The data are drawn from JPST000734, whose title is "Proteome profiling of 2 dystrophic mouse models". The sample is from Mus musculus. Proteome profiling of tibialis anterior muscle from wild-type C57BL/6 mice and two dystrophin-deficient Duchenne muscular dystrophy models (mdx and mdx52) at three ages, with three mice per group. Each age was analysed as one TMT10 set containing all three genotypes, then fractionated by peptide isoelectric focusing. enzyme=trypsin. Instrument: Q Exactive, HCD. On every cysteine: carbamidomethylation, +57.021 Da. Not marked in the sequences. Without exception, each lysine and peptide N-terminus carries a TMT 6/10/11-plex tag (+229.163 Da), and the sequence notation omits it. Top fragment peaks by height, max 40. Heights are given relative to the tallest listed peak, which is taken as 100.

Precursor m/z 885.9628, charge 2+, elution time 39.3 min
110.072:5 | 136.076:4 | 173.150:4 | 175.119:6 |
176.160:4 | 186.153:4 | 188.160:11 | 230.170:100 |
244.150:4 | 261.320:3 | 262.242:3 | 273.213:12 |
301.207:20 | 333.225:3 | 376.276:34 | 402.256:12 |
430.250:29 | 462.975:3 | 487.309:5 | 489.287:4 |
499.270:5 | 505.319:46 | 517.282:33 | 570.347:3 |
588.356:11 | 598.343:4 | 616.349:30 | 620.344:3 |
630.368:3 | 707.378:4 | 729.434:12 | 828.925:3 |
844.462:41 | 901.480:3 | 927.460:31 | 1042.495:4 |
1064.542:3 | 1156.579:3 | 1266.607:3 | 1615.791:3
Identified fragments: y1 376.276, y2 505.319, y3 620.344, y4 707.378, y6 927.460, y7 1042.495, b1 301.207, b2 430.250, b3 517.282, b4 616.349, b5 729.434, b6 844.462, b7 901.480, b8 1064.542, b10 1266.607, y2-H2O 487.309, b3-H2O 499.270, b4-H2O 598.343, a1 273.213, a2 402.256, a3 489.287, a4 588.356, imm. Y 136.076, tag ion 230.170
Rank 1: AESVIDGYSDEK
Reliability: 99%
PTMs: only the fixed ones
Chemical formula: C71[13C]8H125N15[15N]2O28
Calculated monoisotopic mass: 1769.9089 Da
Precursor error: +1.2 ppm
Share of listed intensity explained: 88%
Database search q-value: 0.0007
Protein match: A-kinase anchor protein 9 (Akap9, Q70FJ1)
Residues: 1880-1891
Neutral mass: 1769.911 Da
Order not fixed by the main ion series: none